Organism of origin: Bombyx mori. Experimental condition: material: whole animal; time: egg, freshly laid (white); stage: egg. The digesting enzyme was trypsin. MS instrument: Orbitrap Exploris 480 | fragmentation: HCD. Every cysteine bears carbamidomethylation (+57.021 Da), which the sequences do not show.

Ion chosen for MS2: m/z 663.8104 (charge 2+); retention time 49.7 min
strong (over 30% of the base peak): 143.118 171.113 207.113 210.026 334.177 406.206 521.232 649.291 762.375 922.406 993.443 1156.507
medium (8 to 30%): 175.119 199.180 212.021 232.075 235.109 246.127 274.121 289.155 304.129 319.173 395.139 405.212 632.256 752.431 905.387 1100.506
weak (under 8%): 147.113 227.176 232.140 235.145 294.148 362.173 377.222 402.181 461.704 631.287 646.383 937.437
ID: AVYACLQDSSGR - 99%
Chemical formula: C54H87N17O20S; Monoisotopic mass: 1325.6034 Da; Share of listed intensity explained: 83%; Bonds covered: 10 of 11; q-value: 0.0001; Organism: Bombyx mori; Measured neutral mass: 1325.606 Da; Residues whose order the peaks leave open: A1-V2
What each peak is:
m/z 922.406: y8
m/z 993.443: y9
m/z 143.118: a2
m/z 649.291: y6
m/z 762.375: y7
m/z 1156.507: y10
m/z 406.206: y4
m/z 171.113: b2
m/z 334.177: b3
m/z 521.232: y5
m/z 207.113: int YA-CO
m/z 395.139: int YAC
m/z 235.109: int YA
m/z 175.119: y1
m/z 246.127: int CL-CO
m/z 232.075: int AC
m/z 319.173: y3
m/z 405.212: b4
m/z 905.387: y8-NH3
m/z 274.121: int CL
m/z 232.140: y2
m/z 461.704: y8++
m/z 402.181: int CLQ
m/z 377.222: a4